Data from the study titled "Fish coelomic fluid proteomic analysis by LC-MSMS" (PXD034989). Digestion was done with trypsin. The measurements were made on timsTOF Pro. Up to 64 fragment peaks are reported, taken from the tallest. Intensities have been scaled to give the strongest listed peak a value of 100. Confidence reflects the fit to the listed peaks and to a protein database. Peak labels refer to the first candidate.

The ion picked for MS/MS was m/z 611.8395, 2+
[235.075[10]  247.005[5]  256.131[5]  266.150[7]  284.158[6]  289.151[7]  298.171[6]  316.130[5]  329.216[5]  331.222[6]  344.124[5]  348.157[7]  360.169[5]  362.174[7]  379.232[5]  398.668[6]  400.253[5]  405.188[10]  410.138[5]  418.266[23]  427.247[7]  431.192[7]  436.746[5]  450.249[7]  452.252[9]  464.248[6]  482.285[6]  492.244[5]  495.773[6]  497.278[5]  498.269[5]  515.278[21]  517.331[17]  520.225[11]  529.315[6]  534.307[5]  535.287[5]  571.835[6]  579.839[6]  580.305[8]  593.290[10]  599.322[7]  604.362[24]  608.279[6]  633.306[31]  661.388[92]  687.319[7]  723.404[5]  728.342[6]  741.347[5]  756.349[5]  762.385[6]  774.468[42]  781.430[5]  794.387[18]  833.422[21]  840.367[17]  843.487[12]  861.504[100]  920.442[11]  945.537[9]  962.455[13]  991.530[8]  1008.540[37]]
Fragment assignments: {"235.075": "int. M[+15.9949]S", "329.216": "y3-H2O", "348.157": "int. LM[+15.9949]S", "362.174": "b3", "400.253": "y4-H2O", "418.266": "y4", "431.192": "b4-H2O", "495.773": "y10-H2O++", "517.331": "y5", "579.839": "precursor-CH4SO++", "604.362": "y6", "661.388": "y7", "774.468": "y8", "843.487": "y9-H2O", "861.504": "y9", "1008.540": "y10"}
Peptide: TLM[+15.9949]SLGSVAVTK
Confidence in the match: 0.99
Chemical formula: C52H95N13O18S; Theoretical neutral mass: 1221.6639 Da; Precursor mass error: +0.5 ppm; Explained intensity: 51%; Backbone bonds with an ion: 7 of 11; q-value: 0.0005; Neutral mass: 1221.664 Da